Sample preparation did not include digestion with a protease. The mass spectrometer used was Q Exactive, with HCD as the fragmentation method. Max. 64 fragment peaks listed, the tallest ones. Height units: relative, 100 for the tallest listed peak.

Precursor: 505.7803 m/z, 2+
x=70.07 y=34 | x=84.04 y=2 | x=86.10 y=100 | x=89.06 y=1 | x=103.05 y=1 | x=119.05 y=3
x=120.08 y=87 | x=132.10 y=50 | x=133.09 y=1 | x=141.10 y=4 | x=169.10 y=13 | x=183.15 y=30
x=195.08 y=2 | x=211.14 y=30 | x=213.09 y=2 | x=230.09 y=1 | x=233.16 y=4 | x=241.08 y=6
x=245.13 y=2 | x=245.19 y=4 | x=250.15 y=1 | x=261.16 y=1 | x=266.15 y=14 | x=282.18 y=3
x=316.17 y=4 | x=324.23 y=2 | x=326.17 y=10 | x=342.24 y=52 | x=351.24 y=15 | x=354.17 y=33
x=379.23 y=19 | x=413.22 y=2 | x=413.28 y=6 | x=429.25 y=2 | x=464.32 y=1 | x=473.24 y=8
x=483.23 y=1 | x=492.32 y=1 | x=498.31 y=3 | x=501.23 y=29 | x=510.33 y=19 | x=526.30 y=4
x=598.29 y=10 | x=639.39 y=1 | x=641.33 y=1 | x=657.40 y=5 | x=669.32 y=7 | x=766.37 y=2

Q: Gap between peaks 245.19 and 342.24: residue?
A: Observed 97.05, residue mass 97.05, matched to proline (P).

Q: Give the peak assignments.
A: 132.10: y1 +L; 245.19: y2 +I; 342.24: y3 +P; 413.28: y4 +A; 510.33: y5 +P; 657.40: y6 +F; 241.08: b2 +[Gln->pyro-Glu]-QE; 354.17: b3 +L; 501.23: b4 +F; 598.29: b5 +P; 669.32: b6 +A; 766.37: b7 +P; 324.23: y3-H2O; 483.23: b4-H2O; 84.04: a1; 213.09: a2; 326.17: a3; 473.24: a4; 641.33: a6; 141.10: internal-PA-CO; 169.10: internal-PA; 183.15: internal-PI-CO; 211.14: internal-PI; 233.16: internal-LF-CO; 245.13: internal-FP; 261.16: internal-LF; 266.15: internal-PAP; 282.18: internal-API; 316.17: internal-FPA; 379.23: internal-PAPI; 413.22: internal-FPAP; 429.25: internal-LFPA; 70.07: immonium P; 86.10: immonium L/I; 120.08: immonium F

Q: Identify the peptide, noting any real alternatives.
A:
- [Gln->pyro-Glu]-QELFPAPIL - secure